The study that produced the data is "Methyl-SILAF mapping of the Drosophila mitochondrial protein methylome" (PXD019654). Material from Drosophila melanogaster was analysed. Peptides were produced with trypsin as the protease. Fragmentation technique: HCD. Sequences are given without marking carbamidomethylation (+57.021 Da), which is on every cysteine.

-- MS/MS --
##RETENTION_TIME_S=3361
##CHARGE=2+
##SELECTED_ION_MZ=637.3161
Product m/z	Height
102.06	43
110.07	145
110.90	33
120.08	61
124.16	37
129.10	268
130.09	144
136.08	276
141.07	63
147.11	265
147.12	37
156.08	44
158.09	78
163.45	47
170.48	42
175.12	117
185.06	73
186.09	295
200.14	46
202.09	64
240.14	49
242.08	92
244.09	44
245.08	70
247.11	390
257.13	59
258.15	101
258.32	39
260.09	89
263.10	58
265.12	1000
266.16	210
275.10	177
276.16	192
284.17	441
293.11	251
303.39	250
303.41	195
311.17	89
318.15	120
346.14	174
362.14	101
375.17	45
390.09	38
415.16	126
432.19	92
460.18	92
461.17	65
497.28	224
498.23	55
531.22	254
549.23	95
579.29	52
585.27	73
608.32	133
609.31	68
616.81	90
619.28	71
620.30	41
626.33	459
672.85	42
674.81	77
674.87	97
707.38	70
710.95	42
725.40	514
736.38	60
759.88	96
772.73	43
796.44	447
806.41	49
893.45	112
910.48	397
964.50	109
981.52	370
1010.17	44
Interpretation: EYANAVENVHK
Certainty: confident, 99%
Also possible: n/a
Chemical formula: C55H84N16O19
Theoretical neutral mass: 1272.6099 Da
Precursor mass error: +6.1 ppm
Cleavages seen: 8 of 10
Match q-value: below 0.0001
Protein: D.melanogaster coding region cloned by GAL4 enhancer trap line (Chchd3, Q24269)
Species: Drosophila melanogaster
Observed mass: 1272.618 Da
Stretches of unproven order: E1-Y2, N8-V9
Fragment annotation: 102.06 is a1, 110.07 is imm. H, 129.10 is y1-H2O, 130.09 is y1-NH3, 136.08 is imm. Y, 147.11 is y1, 158.09 is internal AN-CO, 186.09 is internal AN, 244.09 is internal EN, 257.13 is internal ANA, 265.12 is a2, 266.16 is y2-H2O, 275.10 is b2-H2O, 284.17 is y2, 293.11 is b2, 346.14 is b3-H2O, 460.18 is b4-H2O, 461.17 is b4-NH3, 497.28 is y4, 531.22 is b5-H2O, 549.23 is b5, 608.32 is y5-H2O, 609.31 is y5-NH3, 626.33 is y5, 707.38 is y6-H2O, 725.40 is y6, 796.44 is y7, 893.45 is y8-NH3, 910.48 is y8, 964.50 is y9-NH3, 981.52 is y9